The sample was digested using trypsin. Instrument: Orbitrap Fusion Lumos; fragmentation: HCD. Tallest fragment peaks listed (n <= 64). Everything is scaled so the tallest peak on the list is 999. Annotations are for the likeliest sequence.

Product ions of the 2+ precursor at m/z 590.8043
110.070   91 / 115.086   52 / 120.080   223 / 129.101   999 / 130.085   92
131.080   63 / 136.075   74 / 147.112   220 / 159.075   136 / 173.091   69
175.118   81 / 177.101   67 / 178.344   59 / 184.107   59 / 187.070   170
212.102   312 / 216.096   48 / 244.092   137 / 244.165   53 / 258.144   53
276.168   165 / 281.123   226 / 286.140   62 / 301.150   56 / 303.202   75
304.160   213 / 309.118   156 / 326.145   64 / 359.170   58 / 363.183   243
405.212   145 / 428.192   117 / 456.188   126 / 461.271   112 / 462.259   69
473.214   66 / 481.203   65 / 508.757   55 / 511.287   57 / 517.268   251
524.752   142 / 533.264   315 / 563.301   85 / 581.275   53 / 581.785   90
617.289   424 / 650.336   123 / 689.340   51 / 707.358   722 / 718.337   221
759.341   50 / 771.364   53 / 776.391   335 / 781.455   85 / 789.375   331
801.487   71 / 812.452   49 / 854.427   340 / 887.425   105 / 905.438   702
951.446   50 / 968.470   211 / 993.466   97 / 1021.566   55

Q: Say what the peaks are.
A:
  147.112 y1
  303.202 y3
  461.271 y5
  776.391 y7
  905.438 y8
  517.268 y9++
  276.168 b2
  405.212 b3
  129.101 y1-H2O
  130.085 y1-NH3
  887.425 y8-H2O
  508.757 y9-NH3++
  216.096 SAG internal
  120.080 immonium F

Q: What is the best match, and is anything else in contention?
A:
#1 FKEWESAGVK (confidence 99%)
Probable second peptide in the scan: GGPNFGSTVSEK, charge 2, m/z 590.29; its peaks: b3 212.102, b4 326.145, y3 363.183, b5 473.214, y5 563.301, y6 650.336, y7 707.358, y8 854.427, y9 968.470